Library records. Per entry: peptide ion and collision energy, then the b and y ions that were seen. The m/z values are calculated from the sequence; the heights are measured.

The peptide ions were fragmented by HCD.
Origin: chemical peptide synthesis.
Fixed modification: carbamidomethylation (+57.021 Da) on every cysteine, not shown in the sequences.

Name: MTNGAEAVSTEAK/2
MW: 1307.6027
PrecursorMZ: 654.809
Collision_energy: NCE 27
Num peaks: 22
147.113 9 y1
218.150 15 y2
233.095 45 b2
347.138 6 b3
347.193 11 y3
404.160 13 b4
448.240 11 y4
475.197 9 b5
535.272 77 y5
538.765 11 y11^2
589.288 17 y12^2
604.240 9 b6
634.341 36 y6
675.277 2 b7
705.378 68 y7
774.345 9 b8
834.420 100 y8
861.377 2 b9
905.457 30 y9
962.479 66 y10
1076.522 94 y11
1177.570 19 y12

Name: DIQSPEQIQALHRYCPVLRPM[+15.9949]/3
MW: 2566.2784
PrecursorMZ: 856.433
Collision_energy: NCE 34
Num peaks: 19
166.053 9 y1
229.118 44 b2
263.106 12 y2
357.177 55 b3
444.209 17 b4
604.307 9 y9^2
672.837 21 y10^2
728.412 12 y6
764.897 21 y12^2
828.927 37 y13^2
885.469 22 y14^2
888.443 4 y7
949.498 26 y15^2
1014.019 13 y16^2
1051.506 4 y8
1062.546 100 y17^2
1075.047 32 b18^2
1106.062 56 y18^2
1170.091 12 y19^2

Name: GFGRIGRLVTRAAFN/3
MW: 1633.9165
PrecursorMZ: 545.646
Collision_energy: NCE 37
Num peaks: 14
133.061 100 y1
205.097 25 b2
280.129 18 y2
372.717 70 b7^2
418.220 12 b4
478.793 6 b9^2
531.304 15 b5
552.817 15 y10^2
609.359 30 y11^2
678.405 7 b13^2
679.352 25 y6
744.426 6 b7
778.421 16 y7
891.505 13 y8

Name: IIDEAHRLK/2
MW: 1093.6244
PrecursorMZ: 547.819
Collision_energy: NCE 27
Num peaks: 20
147.113 8 y1
227.175 24 b2
260.197 6 y2
342.202 12 b3
377.222 9 y6^2
416.298 11 y3
418.225 8 b7^2
434.735 53 y7^2
471.245 6 b4
474.767 10 b8^2
491.277 49 y8^2
542.282 4 b5
553.357 24 y4
624.394 20 y5
679.341 6 b6
753.437 18 y6
835.442 8 b7
868.464 100 y7
948.526 9 b8
981.548 8 y8

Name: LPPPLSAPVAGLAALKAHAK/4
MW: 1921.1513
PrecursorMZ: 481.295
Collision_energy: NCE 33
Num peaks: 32
147.113 16 y1
211.144 20 b2
218.150 16 y2
308.197 19 b3
334.216 2 y6^2
355.209 14 y3
369.735 7 y7^2
405.250 70 b4
416.259 54 y13^3
426.246 26 y4
461.795 9 y9^2
490.306 41 y10^2
518.334 13 b5
525.825 100 y11^2
538.995 2 y17^3
554.341 29 y5
571.345 2 y18^3
575.359 33 y12^2
605.366 14 b6
623.885 47 y13^2
659.404 8 y14^2
667.425 27 y6
676.403 54 b7
702.920 4 y15^2
738.462 40 y7
773.456 2 b8
809.499 41 y8
872.524 5 b9
922.583 7 y9
979.605 16 y10
1050.642 20 y11
1149.710 2 y12

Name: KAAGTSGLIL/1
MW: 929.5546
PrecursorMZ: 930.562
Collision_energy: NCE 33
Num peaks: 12
200.139 3 b2
245.186 8 y2
271.176 14 b3
328.198 10 b4
429.246 22 b5
516.278 18 b6
573.299 22 b7
660.393 1 y7
686.383 100 b8
731.430 3 y8
799.467 67 b9
802.467 1 y9

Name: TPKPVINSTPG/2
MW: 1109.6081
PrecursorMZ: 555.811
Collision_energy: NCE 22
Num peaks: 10
173.092 100 y2
274.140 3 y3
327.203 1 b3
375.729 2 b7^2
419.245 3 b8^2
469.769 7 b9^2
636.408 4 b6
750.451 3 b7
837.483 5 b8
938.531 88 b9

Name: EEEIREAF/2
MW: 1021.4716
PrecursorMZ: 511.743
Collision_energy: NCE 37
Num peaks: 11
166.086 100 y1
237.123 8 y2
259.092 14 b2
388.135 3 b3
522.267 76 y4
635.351 74 y5
657.320 3 b5
764.394 99 y6
786.363 6 b6
857.400 7 b7
893.436 16 y7

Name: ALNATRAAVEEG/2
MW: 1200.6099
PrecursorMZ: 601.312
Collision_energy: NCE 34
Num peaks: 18
185.128 65 b2
205.082 27 y2
299.171 39 b3
314.182 3 b6^2
334.124 10 y3
349.701 10 b7^2
370.208 6 b4
433.193 3 y4
471.256 2 b5
627.357 18 b6
698.394 16 b7
731.368 11 y7
769.432 76 b8
832.416 37 y8
868.500 81 b9
903.453 37 y9
997.543 94 b10
1017.496 100 y10

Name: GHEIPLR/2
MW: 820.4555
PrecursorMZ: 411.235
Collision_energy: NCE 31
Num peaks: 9
175.119 33 y1
195.088 91 b2
288.203 3 y2
324.130 40 b3
382.724 22 y6^2
385.256 47 y3
437.214 7 b4
498.340 49 y4
627.382 100 y5

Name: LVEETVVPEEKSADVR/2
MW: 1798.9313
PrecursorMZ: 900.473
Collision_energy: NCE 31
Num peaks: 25
175.119 5 y1
213.160 14 b2
274.187 51 y2
342.202 8 b3
389.214 1 y3
471.245 5 b4
515.762 6 y9^2
547.283 3 y5
565.296 2 y10^2
572.293 10 b5
665.354 1 y12^2
671.361 6 b6
675.378 6 y6
729.875 2 y13^2
770.429 1 b7
794.397 3 y14^2
804.421 6 y7
933.464 2 y8
1030.516 100 y9
1129.585 32 y10
1228.653 12 y11
1329.701 9 y12
1458.743 5 y13
1526.758 3 b14
1587.786 5 y14

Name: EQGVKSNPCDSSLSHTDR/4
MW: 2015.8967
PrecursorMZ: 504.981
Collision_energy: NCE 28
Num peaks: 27
175.119 7 y1
258.108 2 b2
264.630 7 y4^2
290.146 1 y2
308.146 7 y5^2
364.688 4 y6^2
391.194 11 y3
408.204 7 y7^2
425.519 100 y11^3
451.720 17 y8^2
500.729 8 b9^2
509.233 45 y9^2
528.253 12 y4
535.242 19 y14^3
568.265 5 y15^3
587.272 39 y16^3
589.249 26 y10^2
615.284 24 y5
637.775 51 y11^2
694.797 3 y12^2
728.369 6 y6
738.313 8 y13^2
743.368 3 b7
802.360 5 y14^2
815.401 6 y7
902.433 5 y8
1017.460 6 y9

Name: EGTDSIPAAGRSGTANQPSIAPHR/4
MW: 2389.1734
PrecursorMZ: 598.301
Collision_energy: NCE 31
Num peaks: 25
175.119 9 y1
187.071 4 b2
205.119 3 y3^2
288.119 2 b3
389.222 38 y7^2
403.146 4 b4
409.231 36 y3
453.251 2 y8^2
480.268 34 y4
490.178 5 b5
593.352 23 y5
596.647 19 y18^3
603.262 6 b6
650.810 2 b14^2
663.352 2 y20^3
680.384 26 y6
686.329 3 b15^2
746.392 2 y14^2
774.903 4 y15^2
777.437 100 y7
807.379 5 b17^2
810.422 9 y16^2
845.940 7 y17^2
894.467 27 y18^2
905.495 2 y8